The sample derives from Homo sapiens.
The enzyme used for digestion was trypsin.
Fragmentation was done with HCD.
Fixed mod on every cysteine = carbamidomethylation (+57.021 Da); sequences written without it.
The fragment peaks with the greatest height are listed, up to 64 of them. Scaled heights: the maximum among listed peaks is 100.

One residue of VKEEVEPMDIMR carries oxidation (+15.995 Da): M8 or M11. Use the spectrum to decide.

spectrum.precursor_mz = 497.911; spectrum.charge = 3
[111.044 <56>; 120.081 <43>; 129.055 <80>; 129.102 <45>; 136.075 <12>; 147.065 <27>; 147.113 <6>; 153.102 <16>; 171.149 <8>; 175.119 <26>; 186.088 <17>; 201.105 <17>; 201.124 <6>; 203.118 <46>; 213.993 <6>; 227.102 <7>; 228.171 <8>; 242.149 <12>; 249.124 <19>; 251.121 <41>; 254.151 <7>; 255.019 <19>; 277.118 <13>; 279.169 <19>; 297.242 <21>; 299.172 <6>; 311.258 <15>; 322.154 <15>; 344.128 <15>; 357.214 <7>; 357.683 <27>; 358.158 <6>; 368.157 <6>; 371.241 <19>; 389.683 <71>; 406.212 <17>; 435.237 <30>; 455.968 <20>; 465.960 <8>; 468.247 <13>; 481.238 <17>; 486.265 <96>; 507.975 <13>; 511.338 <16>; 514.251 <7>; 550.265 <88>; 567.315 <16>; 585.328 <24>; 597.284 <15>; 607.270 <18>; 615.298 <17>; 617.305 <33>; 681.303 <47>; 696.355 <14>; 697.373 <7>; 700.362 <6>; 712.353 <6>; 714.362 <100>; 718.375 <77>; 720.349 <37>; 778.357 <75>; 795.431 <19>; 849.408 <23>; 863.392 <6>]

What is seen for y2 at 322.154, y3 at 435.237 and y4 at 550.265 fits M11 and does not fit M8. The modification is located at M11, i.e. VKEEVEPMDIM[Oxidation]R.

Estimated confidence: 98%
Annotation:
175.119 → y1
227.102 → internal-EP
228.171 → b2
322.154 → y2
344.128 → internal-PMD
357.214 → b3
357.683 → b6++
358.158 → internal-EEV
371.241 → y3-CH4SO
389.683 → y6++
406.212 → b7++
435.237 → y3
468.247 → b4-H2O
486.265 → y4-CH4SO
550.265 → y4
567.315 → b5-H2O
585.328 → b5
617.305 → y5-CH4SO
681.303 → y5
696.355 → b6-H2O
714.362 → b6
778.357 → y6